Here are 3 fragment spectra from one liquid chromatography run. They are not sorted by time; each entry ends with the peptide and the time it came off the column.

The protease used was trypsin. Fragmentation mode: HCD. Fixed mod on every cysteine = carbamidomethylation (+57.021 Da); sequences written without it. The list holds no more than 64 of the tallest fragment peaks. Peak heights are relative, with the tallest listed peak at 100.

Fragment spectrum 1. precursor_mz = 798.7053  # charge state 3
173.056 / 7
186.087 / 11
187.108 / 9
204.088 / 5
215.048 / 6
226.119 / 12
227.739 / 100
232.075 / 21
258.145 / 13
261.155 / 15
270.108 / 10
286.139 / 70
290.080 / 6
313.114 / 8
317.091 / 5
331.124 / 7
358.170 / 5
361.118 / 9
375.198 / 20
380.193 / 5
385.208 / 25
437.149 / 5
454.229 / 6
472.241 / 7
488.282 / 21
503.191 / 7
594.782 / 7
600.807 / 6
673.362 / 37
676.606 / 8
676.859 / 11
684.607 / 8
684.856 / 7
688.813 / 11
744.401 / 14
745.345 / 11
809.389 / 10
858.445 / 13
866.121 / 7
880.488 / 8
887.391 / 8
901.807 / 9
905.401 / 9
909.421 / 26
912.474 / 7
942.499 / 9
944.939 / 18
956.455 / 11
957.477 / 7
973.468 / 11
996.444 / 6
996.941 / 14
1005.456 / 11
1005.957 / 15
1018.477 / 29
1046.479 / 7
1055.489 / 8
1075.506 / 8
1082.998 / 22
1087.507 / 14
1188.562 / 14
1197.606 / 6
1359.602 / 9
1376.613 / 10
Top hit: N[Deamidated]GLVSSCSVIGMTNDNAGQLNNK, probability 0.98
Matched peaks:
173.056: b2
186.087: NA internal
187.108: VS internal
258.145: a3
261.155: y2
286.139: b3
313.114: TND-H2O internal
331.124: TND internal
358.170: y3-NH3
375.198: y3
385.208: b4
454.229: b5-H2O
472.241: b5
488.282: y4
594.782: y11++
673.362: y6
688.813: y13++
744.401: y7
858.445: y8
887.391: b9-H2O
905.401: b9
909.421: y17-H2O++
973.468: y9
996.444: y19-H2O++
996.941: y19-NH3++
1005.456: y19++
1005.957: y19++ 13C
1018.477: b10
1046.479: y20-NH3++
1075.506: b11
1087.507: y10
1188.562: y11
1359.602: y13-NH3
1376.613: y13
RT (min): 34.3

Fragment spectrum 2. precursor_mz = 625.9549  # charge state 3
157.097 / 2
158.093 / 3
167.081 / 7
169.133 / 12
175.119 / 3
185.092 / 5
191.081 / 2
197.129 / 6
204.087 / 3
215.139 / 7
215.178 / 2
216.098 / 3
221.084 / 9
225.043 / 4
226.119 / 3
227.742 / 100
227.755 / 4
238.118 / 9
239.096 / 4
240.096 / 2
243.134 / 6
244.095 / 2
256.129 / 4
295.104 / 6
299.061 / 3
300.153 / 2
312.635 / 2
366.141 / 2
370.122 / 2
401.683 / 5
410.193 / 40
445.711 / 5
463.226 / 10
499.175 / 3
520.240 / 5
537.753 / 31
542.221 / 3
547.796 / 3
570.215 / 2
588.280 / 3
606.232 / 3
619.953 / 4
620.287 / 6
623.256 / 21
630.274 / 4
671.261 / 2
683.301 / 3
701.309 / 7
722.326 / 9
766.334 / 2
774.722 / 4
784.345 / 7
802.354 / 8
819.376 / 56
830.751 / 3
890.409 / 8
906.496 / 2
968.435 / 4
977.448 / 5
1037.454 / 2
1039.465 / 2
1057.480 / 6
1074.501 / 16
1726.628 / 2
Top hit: IEGSN[Deamidated]GAATPSAPVCGSGSR, probability 0.95
Matched peaks:
157.097: PS-CO internal
158.093: y1-NH3
167.081: PS-H2O internal
169.133: PV-CO internal
175.119: y1
185.092: PS internal
197.129: PV internal
215.139: a2
238.118: PSA-H2O internal
243.134: b2
244.095: N[Deamidated]GA internal
256.129: PSA internal
300.153: b3
401.683: y8-NH3++
410.193: y8++
445.711: y9++
463.226: y5
537.753: y11++
588.280: y12++
606.232: y6-NH3
619.953: p-H2O+++
620.287: p-H2O+++ 13C
623.256: y6
630.274: b7
683.301: b8-H2O
701.309: b8
722.326: y7
784.345: b9-H2O
802.354: b9
819.376: y8
890.409: y9
968.435: b11-H2O
977.448: y10
1039.465: b12-H2O
1057.480: b12
1074.501: y11
RT (min): 23.1

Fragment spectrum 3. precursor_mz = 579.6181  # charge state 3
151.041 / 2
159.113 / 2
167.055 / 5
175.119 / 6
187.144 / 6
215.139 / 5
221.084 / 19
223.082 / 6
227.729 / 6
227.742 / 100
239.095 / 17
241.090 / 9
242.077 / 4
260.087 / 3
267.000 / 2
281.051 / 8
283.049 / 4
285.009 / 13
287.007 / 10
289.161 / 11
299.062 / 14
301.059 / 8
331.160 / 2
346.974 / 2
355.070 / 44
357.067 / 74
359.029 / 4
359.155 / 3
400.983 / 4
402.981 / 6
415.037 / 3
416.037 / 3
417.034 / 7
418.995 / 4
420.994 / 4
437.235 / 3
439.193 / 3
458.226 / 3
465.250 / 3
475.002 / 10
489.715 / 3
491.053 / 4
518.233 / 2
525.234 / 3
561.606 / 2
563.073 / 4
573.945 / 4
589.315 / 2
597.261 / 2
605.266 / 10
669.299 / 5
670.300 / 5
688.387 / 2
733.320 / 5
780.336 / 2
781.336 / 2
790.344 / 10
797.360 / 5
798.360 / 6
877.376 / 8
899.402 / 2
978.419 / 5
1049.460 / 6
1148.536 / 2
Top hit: ITSSSLVATSGQSNDNR, probability 0.99
Matched peaks:
175.119: y1
187.144: a2
215.139: b2
289.161: y2
439.193: y8++
458.226: b5-H2O
489.715: y9++
518.233: y4
525.234: y10++
573.945: p-NH3+++
589.315: b6
605.266: y5
688.387: b7
733.320: y6
790.344: y7
877.376: y8
978.419: y9
1049.460: y10
1148.536: y11
RT (min): 23.8